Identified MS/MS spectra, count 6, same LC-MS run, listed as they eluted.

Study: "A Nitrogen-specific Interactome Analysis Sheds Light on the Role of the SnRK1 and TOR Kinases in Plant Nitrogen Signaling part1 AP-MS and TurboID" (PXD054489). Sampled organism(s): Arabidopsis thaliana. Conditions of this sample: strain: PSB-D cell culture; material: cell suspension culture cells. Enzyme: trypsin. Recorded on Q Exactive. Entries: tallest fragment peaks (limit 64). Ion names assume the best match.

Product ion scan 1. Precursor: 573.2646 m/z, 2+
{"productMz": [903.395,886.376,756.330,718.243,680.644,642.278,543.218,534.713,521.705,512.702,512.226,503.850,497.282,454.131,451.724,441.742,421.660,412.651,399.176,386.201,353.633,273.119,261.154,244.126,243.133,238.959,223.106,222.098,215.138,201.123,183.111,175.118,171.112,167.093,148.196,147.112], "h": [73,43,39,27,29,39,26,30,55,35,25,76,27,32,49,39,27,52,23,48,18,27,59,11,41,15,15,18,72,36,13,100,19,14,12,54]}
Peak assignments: 147.11 y(1), 215.14 a(2), 243.13 b(2), 244.13 y(2)-NH3, 261.15 y(2), 399.18 internal FNH, 642.28 y(5), 756.33 b(6), 886.38 y(7)-NH3, 903.40 y(7)
Match: LEFNHDENK
Certainty: very high

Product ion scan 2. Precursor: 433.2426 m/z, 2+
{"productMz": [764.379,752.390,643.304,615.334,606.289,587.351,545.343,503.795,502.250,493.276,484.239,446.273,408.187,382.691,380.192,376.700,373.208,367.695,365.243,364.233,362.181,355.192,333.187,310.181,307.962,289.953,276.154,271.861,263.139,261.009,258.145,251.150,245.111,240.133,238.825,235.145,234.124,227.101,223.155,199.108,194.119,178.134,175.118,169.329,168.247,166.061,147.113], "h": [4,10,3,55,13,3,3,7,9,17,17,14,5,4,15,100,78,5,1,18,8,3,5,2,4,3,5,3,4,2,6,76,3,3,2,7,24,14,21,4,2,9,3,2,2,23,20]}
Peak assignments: 147.11 y(1), 199.11 internal EP-CO, 223.16 a(2), 227.10 internal EP, 251.15 b(2), 258.15 y(2)-H2O, 276.15 y(2), 362.18 internal HLE-H2O, 364.23 b(3), 367.70 y(6)-H2O 2+, 373.21 y(3), 376.70 y(6) 2+, 380.19 internal HLE, 484.24 y(4)-H2O, 493.28 b(4), 502.25 y(4), 615.33 y(5), 752.39 y(6)
Match: LHLEPEK
Certainty: very high

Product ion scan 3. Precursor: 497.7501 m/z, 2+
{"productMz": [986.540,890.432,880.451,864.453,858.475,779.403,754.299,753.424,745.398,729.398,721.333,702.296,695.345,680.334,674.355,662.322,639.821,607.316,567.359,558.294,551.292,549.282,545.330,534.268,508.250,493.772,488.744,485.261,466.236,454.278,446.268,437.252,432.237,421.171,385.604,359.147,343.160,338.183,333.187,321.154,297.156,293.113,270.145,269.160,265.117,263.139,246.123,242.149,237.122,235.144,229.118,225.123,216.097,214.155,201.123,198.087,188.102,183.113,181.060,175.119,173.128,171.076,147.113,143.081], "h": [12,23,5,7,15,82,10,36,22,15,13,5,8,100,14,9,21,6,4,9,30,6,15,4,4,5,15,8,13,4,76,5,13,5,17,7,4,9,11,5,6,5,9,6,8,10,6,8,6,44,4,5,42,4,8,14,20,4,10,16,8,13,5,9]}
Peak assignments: 175.12 y(1), 188.10 a(2), 198.09 b(2)-H2O, 216.10 b(2), 297.16 b(3)-H2O, 321.15 y(2)-NH3, 338.18 y(2), 343.16 internal VEN, 437.25 y(3), 488.74 precursor-H2O 2+, 534.27 y(4)-NH3, 551.29 y(4), 662.32 y(5)-H2O, 680.33 y(5), 779.40 y(6), 880.45 y(7)
Match: NTVENVYR
Certainty: very high

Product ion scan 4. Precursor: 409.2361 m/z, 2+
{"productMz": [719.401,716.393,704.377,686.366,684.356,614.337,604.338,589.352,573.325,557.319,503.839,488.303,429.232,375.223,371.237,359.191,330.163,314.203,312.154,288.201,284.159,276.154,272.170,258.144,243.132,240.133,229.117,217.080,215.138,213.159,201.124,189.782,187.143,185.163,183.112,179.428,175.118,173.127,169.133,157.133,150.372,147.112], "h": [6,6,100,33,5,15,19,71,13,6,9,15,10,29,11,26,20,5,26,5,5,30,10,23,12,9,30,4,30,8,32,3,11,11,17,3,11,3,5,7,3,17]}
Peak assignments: 147.11 y(1), 185.16 internal LV-CO, 187.14 internal TL-CO, 201.12 a(2), 213.16 internal LV, 215.14 internal TL, 217.08 internal DT, 229.12 b(2), 258.14 y(2)-H2O, 276.15 y(2), 312.15 b(3)-H2O, 314.20 internal TLV, 330.16 b(3), 375.22 y(3), 429.23 internal DTLV, 488.30 y(4), 589.35 y(5), 686.37 y(6)-H2O, 704.38 y(6)
Match: LDTLVEK
Certainty: very high

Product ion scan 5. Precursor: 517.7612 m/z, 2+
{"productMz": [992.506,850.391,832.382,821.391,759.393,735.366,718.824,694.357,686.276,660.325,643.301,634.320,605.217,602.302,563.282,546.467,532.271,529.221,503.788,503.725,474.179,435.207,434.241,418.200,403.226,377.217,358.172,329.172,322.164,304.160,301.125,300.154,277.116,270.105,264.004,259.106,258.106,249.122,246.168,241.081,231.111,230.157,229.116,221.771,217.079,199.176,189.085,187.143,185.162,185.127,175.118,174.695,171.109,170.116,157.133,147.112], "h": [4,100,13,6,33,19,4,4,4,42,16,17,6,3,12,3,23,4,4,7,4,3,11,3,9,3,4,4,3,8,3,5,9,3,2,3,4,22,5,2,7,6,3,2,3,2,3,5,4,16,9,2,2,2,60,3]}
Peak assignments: 147.11 y(1), 157.13 a(2), 185.13 b(2), 189.09 internal DT-CO, 217.08 internal DT, 229.12 internal ID, 258.11 internal AEG, 300.15 b(3), 377.22 y(3), 434.24 y(4), 563.28 y(5), 634.32 y(6), 735.37 y(7), 832.38 y(8)-H2O, 850.39 y(8)
Match: AIDTAEGMVK
Certainty: very high

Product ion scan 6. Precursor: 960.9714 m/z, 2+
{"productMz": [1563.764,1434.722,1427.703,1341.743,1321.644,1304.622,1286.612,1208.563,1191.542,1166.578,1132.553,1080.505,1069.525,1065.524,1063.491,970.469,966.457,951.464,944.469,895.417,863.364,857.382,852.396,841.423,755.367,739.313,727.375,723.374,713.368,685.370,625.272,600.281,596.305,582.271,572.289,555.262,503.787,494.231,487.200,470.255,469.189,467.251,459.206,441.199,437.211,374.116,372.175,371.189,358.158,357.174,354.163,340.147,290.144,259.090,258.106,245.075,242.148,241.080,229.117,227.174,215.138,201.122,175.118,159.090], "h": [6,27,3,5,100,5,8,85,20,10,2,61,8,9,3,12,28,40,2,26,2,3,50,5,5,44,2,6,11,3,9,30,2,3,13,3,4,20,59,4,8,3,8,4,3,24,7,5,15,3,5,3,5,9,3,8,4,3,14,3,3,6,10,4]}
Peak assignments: 175.12 y(1), 201.12 a(2), 227.17 internal IL, 229.12 b(2), 241.08 internal EE-H2O, 242.15 internal LQ, 245.08 internal DE, 258.11 internal QE, 259.09 internal EE, 290.14 y(2), 340.15 b(3)-H2O, 354.16 internal EEI-H2O, 357.17 internal QEV, 358.16 b(3), 371.19 internal LQE, 372.18 internal EEI, 374.12 internal DEE, 437.21 y(3), 459.21 a(4), 469.19 b(4)-H2O, 470.26 internal LQEV, 487.20 b(4), 494.23 y(4), 572.29 a(5), 582.27 b(5)-H2O, 600.28 b(5), 625.27 y(5), 685.37 a(6), 713.37 b(6), 739.31 y(6), 841.42 b(7), 852.40 y(7), 895.42 y(15)-H2O 2+, 951.46 y(8), 970.47 b(8), 1069.53 b(9), 1080.51 y(9), 1191.54 y(10)-NH3, 1208.56 y(10), 1304.62 y(11)-NH3, 1321.64 y(11), 1427.70 b(12), 1434.72 y(12), 1563.76 y(13)
Match: IDEEILQEVINMGFDR
Certainty: very high